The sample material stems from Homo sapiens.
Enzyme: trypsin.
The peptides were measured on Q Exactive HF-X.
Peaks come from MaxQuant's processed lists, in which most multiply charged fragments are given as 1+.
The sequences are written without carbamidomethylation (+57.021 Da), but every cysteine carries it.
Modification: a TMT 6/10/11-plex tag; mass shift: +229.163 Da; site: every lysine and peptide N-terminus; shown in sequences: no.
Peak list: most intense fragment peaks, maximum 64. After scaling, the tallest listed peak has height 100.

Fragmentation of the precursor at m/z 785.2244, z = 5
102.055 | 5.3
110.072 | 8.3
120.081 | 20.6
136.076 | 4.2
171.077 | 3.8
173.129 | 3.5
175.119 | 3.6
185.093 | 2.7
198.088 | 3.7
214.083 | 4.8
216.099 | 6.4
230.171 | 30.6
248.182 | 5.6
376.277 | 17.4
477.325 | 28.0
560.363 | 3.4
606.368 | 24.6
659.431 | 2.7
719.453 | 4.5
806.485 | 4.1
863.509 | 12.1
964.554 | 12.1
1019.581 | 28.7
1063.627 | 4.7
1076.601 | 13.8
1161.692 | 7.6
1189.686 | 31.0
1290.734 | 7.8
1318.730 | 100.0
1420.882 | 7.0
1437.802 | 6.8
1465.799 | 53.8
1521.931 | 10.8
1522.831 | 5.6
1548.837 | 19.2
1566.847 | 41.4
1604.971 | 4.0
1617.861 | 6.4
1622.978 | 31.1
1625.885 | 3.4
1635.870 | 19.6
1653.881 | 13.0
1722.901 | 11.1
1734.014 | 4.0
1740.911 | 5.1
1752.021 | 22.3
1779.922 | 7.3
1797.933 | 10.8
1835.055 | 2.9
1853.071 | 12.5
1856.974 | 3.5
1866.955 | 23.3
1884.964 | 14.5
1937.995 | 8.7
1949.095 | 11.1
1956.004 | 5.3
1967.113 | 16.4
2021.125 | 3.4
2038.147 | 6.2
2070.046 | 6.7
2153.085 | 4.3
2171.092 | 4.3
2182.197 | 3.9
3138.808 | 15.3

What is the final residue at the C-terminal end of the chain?
Lysine, i.e. K.

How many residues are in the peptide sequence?
Length: 29 residues.

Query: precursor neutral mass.
3921.086 Da, found by subtracting 1.00728 from the m/z and multiplying the difference by 5.

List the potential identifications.
TKSEN(deam)GLEFTSSGSANTETTKVTGSLETK (confidence 95%)

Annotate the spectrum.
102.055: Imm-E
120.081: Imm-F
198.088: int(NT-H2O)
216.099: int(NT)
230.171: cleaved tag
376.277: y1
477.325: y2
560.363: int(TTK)
606.368: y3
659.431: int(TTKV)
719.453: y4
806.485: y5
863.509: y6
964.554: y7
1019.581: b5
1063.627: y8
1076.601: b6
1161.692: a7
1189.686: b7
1290.734: a8
1318.730: b8
1420.882: y9
1437.802: a9
1465.799: b9
1521.931: y10
1548.837: b10-H2O
1566.847: b10
1604.971: y11-H2O
1622.978: y11
1625.885: a11
1635.870: b11-H2O
1653.881: b11
1722.901: b12-H2O
1734.014: y12-H2O
1740.911: b12
1752.021: y12
1779.922: b13-H2O
1797.933: b13
1835.055: y13-H2O
1853.071: y13
1856.974: a14
1866.955: b14-H2O
1884.964: b14
1937.995: b15-H2O
1949.095: y14-H2O
1956.004: b15
1967.113: y14
2021.125: y15-NH3
2038.147: y15
2070.046: b16
2153.085: b17-H2O
2171.092: b17
2182.197: y17

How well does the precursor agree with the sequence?
We calculate m/z 785.2248, so the error is -0.5 ppm.